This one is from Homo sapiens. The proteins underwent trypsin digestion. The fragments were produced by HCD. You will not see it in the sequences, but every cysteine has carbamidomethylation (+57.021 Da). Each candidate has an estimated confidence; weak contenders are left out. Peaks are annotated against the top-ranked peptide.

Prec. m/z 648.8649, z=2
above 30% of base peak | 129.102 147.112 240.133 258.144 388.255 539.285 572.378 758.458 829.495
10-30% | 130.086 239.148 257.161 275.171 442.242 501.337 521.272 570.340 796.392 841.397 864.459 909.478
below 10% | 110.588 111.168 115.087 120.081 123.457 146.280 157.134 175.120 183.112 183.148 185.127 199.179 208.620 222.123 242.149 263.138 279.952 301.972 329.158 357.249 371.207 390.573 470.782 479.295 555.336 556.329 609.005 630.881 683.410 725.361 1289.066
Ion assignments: 147.112 -> y1 +K | 275.171 -> y2 +Q | 388.255 -> y3 +L | 501.337 -> y4 +L | 572.378 -> y5 +A | 758.458 -> y6 +W | 829.495 -> y7 +A | 479.295 -> y8++ +K | 539.285 -> b5 | 725.361 -> b6 +W | 796.392 -> b7 +A | 909.478 -> b8 +L | 129.102 -> y1-H2O | 130.086 -> y1-NH3 | 257.161 -> y2-H2O | 258.144 -> y2-NH3 | 470.782 -> y8-NH3++ | 521.272 -> b5-H2O | 183.112 -> a2 | 157.134 -> internal-AL-CO | 185.127 -> internal-AL | 242.149 -> internal-LQ | 329.158 -> internal-AWA | 371.207 -> internal-WAL | 442.242 -> internal-AWAL
Likeliest peptide: [-17.0265]-QVEKAWALLQK (very high, 99%)
PTMs: cyclisation to pyroglutamate on the N-terminus
Formula: C61H97N15O16
Calculated mass: 1295.7238 Da
Precursor error: -6.6 ppm
Bond coverage: 8 of 10
Taxon: Homo sapiens
Measured neutral mass: 1295.715 Da
Stretches of unproven order: Q1-E3